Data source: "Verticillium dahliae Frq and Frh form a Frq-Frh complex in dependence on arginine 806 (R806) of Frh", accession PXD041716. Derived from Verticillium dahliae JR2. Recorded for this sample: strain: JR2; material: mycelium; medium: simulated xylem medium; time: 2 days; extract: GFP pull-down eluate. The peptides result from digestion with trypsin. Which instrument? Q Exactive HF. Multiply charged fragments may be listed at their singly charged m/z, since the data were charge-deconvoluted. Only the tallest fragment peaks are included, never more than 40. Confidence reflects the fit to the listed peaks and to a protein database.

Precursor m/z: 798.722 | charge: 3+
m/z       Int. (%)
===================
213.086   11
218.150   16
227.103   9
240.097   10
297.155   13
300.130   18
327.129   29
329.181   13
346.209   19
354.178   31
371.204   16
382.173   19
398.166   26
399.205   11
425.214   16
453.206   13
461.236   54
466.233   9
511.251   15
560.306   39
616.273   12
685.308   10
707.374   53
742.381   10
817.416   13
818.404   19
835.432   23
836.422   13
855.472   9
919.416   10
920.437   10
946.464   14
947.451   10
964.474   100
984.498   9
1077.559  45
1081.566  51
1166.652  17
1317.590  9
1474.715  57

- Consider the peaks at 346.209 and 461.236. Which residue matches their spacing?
  The residue matching the gap of 115.027 is aspartate (D), residue mass 115.027.

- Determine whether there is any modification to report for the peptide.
  Modifications to report: none.

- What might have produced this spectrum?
  GANGVAYSSLPDNAIEQFVDQAK [almost certain]

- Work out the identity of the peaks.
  {"213.086": "int PD", "218.150": "y2+", "300.130": "b4+", "327.129": "int PDN", "329.181": "y3-NH3+", "346.209": "y3+", "382.173": "b5-NH3+", "398.166": "int PDNA", "453.206": "b6-NH3+", "461.236": "y4+", "511.251": "int PDNAI", "560.306": "y5+", "616.273": "b7-NH3+", "707.374": "y6+", "817.416": "y7-H2O+", "818.404": "y7-NH3+", "835.432": "y7+", "946.464": "y8-H2O+", "947.451": "y8-NH3+", "964.474": "y8+", "1077.559": "y9+", "1474.715": "y13+"}

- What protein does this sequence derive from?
  Pyruvate carboxylase (BJF96_g10125, A0AA45AGV3), residues 656 to 678; it is shared, with other genes numbering 1.

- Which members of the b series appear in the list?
  b4.

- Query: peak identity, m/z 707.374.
  The annotation at m/z 707.374 is y6+, which stands for the last 6 residues (FVDQAK), charge 1+.